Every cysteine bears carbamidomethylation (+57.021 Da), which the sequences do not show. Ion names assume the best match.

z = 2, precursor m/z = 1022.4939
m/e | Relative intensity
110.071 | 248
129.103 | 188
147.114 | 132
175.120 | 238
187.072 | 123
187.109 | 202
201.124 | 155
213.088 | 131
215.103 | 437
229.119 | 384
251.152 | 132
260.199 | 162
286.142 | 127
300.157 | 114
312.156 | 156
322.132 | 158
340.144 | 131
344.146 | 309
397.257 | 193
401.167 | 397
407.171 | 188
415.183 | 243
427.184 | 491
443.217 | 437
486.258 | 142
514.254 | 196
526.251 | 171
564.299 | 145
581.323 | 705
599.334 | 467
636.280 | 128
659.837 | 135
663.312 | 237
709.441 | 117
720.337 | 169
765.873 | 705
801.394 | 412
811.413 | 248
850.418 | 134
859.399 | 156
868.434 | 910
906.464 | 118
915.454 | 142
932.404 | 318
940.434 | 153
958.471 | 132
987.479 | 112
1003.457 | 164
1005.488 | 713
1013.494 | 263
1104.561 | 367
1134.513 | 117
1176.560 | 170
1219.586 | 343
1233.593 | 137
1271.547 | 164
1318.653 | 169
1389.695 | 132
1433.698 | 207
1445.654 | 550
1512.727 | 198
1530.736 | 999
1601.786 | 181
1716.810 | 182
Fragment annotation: 147.11 y1, 260.20 y2, 397.26 y3, 599.33 y4, 811.41 y6, 868.43 y7, 1005.49 y8, 1104.56 y9, 1219.59 y10, 1318.65 y11, 659.84 y11++, 1433.70 y12, 1530.74 y13, 765.87 y13++, 1601.79 y14, 801.39 y14++, 1716.81 y15, 915.45 y16++, 215.10 b2, 443.22 b4, 514.25 b5, 940.43 b9, 1176.56 b11, 1233.59 b12, 1445.65 b14, 129.10 y1-H2O, 581.32 y4-H2O, 850.42 y7-H2O, 987.48 y8-H2O, 1512.73 y13-H2O, 187.11 a2, 486.26 a5, 1013.49 precursor-H2O++, 187.07 DA internal, 201.12 DI-CO internal, 213.09 PD internal, 229.12 DI internal, 251.15 HL internal, 300.16 IDA internal, 312.16 PDV internal, 340.14 W(+15.99)H internal, 344.15 DID internal, 407.17 HGPD internal, 415.18 DIDA internal, 427.18 PDVD internal, 526.25 PDVDV internal, 663.31 PDVDVH internal, 110.07 immonium H
Ranking:
1. VDIDAPDVDVHGPDW(+15.99)HLK (confidence 0.90)
Chemical formula: C91H134N24O30 | Calculated monoisotopic mass: 2042.9698 Da | Explained intensity: 83% | Bond coverage: 15 of 17 | Observed mass: 2042.973 Da | Stretches of unproven order: V1-D2, P13-D14

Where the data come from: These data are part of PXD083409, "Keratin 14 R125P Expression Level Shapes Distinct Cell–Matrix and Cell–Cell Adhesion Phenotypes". The sample was sourced from Homo sapiens. Experimental condition: material: integrin adhesion complexes from keratinocytes; time: 72 h culture; extract: DTBP-crosslinked integrin adhesion complex isolation, in-gel trypsin digestion. Peptides were produced with trypsin as the protease. Mass spectrometer: Q Exactive HF.